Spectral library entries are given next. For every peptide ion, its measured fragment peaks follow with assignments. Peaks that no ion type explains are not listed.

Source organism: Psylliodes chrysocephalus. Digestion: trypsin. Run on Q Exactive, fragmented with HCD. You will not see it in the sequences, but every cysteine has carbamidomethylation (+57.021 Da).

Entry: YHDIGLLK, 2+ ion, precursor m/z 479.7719
84.081;249 imm. K-NH3 / 86.097;976 imm. L/I / 110.072;317 imm. H
129.102;452 y1-H2O+ / 130.086;326 y1-NH3+ / 136.076;293 imm. Y
147.113;608 y1+ / 253.091;73 internal HD / 260.197;223 y2+
273.134;195 a2+ / 286.140;90 internal DIG / 301.129;519 b2+
398.240;999 y7++ / 399.224;115 internal DIGL / 416.156;123 b3+
430.301;61 y4+ / 470.767;62 precursor-H2O++ / 543.384;81 y5+
586.257;91 b5+ / 658.414;393 y6+ / 699.344;145 b6+
Conf.: high, 99%

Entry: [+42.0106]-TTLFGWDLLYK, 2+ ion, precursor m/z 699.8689
120.081;121 imm. F / 129.102;88 y1-H2O+ / 130.086;96 y1-NH3+
136.076;147 imm. Y / 147.113;226 y1+ / 159.092;57 imm. W
187.144;299 internal TL-CO / 201.123;64 internal DL-CO / 215.139;145 internal TL
227.102;999 b2-H2O+ / 229.118;57 internal DL / 245.113;323 b2+
310.176;392 y2+ / 330.202;227 a3+ / 340.186;469 b3-H2O+
342.201;50 internal DLL / 358.197;576 b3+ / 359.135;176 internal GWD
423.259;198 y3+ / 472.218;148 internal GWDL / 505.264;128 b4+
506.200;108 internal FGWD / 536.346;124 y4+ / 562.290;92 b5+
633.365;77 y5-H2O+ / 651.370;134 y5+ / 748.362;54 b6+
837.452;120 y6+ / 894.472;658 y7+ / 1041.540;700 y8+
1154.616;54 y9+
Conf.: high, 99%

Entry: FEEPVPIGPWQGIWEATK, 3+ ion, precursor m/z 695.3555
147.113;237 y1+ / 155.082;174 internal GP / 159.092;316 imm. W
169.133;260 internal PV-CO / 183.149;419 internal PI-CO / 197.128;204 internal PV
211.144;191 internal PI / 248.161;169 y2+ / 249.124;487 a2+
256.145;106 internal PW-CO / 259.093;143 internal EE / 268.165;267 internal PIG
277.118;843 b2+ / 284.140;181 internal PW / 319.197;201 y3+
326.171;102 internal EPV / 341.161;143 internal GPW / 406.161;420 b3+
412.200;159 internal PWQ / 448.239;173 y4+ / 469.220;162 internal GPWQ
503.213;189 b4+ / 574.287;148 a5+ / 602.282;420 b5+
608.314;326 y10++ / 634.319;429 y5+ / 636.822;211 y11++
679.358;159 internal PIGPWQ / 699.336;102 b6+ / 741.890;408 y13++
747.408;139 y6+ / 804.426;999 y7+ / 812.417;91 b7+
869.441;159 b8+ / 915.453;244 y8-NH3+ / 932.486;366 y8+
1118.561;239 y9+ / 1215.620;154 y10+ / 1272.640;237 y11+
Conf.: high, 99%

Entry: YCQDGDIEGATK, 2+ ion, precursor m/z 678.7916
101.071;90 imm. Q / 129.103;230 y1-H2O+ / 136.076;999 imm. Y
147.113;178 y1+ / 248.160;84 y2+ / 289.096;106 internal CQ
296.105;196 a2+ / 324.102;613 b2+ / 376.217;246 y4+
505.260;277 y5+ / 588.250;77 y11-H2O++ / 588.747;191 y11-NH3++
597.260;239 y11++ / 618.344;212 y6+ / 790.391;298 y8+
905.419;554 y9+ / 1016.458;477 y10-NH3+ / 1033.484;472 y10+
Conf.: high, 99%

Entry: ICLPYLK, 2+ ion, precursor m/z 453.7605
70.066;71 imm. P / 84.081;49 imm. K-NH3 / 86.097;999 imm. L/I
129.102;76 y1-H2O+ / 130.086;61 y1-NH3+ / 136.076;86 imm. Y
147.113;143 y1+ / 233.128;28 internal PY-CO / 242.186;15 y2-H2O+
246.126;109 a2+ / 247.127;14 a2+ 13C / 260.197;68 y2+
261.124;69 internal PY / 274.121;178 b2+ / 374.207;72 internal LPY
423.260;67 y3+ / 520.314;205 y4+ / 534.237;22 internal CLPY
633.397;108 y5+ / 760.412;51 b6+ / 793.426;88 y6+
Conf.: high, 99%

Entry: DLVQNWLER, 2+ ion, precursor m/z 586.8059
84.045;41 imm. E-H2O / 86.097;391 imm. L/I / 88.040;38 a1+
101.071;57 imm. Q / 102.055;31 imm. E / 159.092;42 imm. W
175.119;234 y1+ / 201.123;999 a2+ / 211.108;46 b2-H2O+
228.134;148 internal VQ / 229.118;839 b2+ / 243.109;35 internal QN
304.161;141 y2+ / 328.186;98 b3+ / 414.209;126 y6-H2O++
417.245;128 y3+ / 423.218;40 y6++ / 464.238;54 y7-NH3++
472.753;29 y7++ / 603.326;146 y4+ / 700.344;41 y5-NH3+
717.368;421 y5+ / 827.412;51 y6-H2O+ / 828.402;144 y6-NH3+
845.427;623 y6+ / 944.494;300 y7+
Conf.: high, 99%